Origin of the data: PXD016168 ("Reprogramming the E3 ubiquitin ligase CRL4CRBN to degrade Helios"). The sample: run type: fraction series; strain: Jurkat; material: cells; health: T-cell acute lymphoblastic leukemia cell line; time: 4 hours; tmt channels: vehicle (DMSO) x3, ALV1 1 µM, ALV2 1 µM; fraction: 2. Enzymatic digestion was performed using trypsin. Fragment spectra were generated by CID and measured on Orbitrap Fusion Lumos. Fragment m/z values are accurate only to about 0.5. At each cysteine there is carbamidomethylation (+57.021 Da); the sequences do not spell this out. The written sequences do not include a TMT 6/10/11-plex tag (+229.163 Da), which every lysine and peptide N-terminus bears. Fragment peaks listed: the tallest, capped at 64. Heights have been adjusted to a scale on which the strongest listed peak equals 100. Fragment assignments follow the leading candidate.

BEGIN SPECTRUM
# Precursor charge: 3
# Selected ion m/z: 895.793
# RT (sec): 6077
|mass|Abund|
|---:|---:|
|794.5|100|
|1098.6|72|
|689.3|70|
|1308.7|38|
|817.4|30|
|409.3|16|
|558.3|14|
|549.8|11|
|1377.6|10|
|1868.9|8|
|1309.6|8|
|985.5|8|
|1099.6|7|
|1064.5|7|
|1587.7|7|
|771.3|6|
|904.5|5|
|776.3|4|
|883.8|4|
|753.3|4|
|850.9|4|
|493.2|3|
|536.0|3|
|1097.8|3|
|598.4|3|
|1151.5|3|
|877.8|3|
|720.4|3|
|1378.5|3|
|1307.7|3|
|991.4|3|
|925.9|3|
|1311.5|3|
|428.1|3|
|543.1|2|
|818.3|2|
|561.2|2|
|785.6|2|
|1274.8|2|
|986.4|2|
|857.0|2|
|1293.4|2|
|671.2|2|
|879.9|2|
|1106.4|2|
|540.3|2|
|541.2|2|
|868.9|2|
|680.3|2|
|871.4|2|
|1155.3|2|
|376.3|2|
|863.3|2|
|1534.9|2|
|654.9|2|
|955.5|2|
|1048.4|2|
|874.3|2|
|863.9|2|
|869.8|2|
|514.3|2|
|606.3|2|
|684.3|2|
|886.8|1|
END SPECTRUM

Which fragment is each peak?
- 376.3: y1 +K
- 720.4: y4 +PSC
- 817.4: y5 +P
- 409.3: y5^2+
- 904.5: y6 +S
- 991.4: y7 +S
- 1151.5: y8 +C
- 1377.6: y10 +PE
- 689.3: y10^2+
- 1587.7: y12 +PL
- 794.5: y12^2+
- 850.9: y13^2+ +I
- 1064.5: y17^2+
- 558.3: b3 +QTV
- 871.4: b6 +PSE
- 985.5: b7 +N
- 1098.6: b8 +I
- 549.8: b8^2+
- 1308.7: b10 +PL
- 1868.9: b15
- 680.3: y10-H2O^2+
- 540.3: b3-H2O
- 925.9: b15-H2O^2+
- 818.3: y5 isotope
- 986.4: b7 isotope
- 1099.6: b8 isotope
- 1309.6: b10 isotope
- 1378.5: y10 isotope

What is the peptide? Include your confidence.
QTVPSENIPLPECSSPPSCK
Chance of being right: 0.99
Alternatives: none in contention

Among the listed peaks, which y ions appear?
y1, y4, y5, y6, y7, y8, y10, y12, y13 and y17.

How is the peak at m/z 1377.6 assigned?
That's y10 at m/z 1377.6, in other words the last 10 residues (PECSSPPSCK), charge 1+.

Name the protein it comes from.
BRCA1-associated RING domain protein 1 (BARD1, Q99728), residues 350 to 369.

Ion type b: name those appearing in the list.
b3, b6, b7, b8, b10 and b15.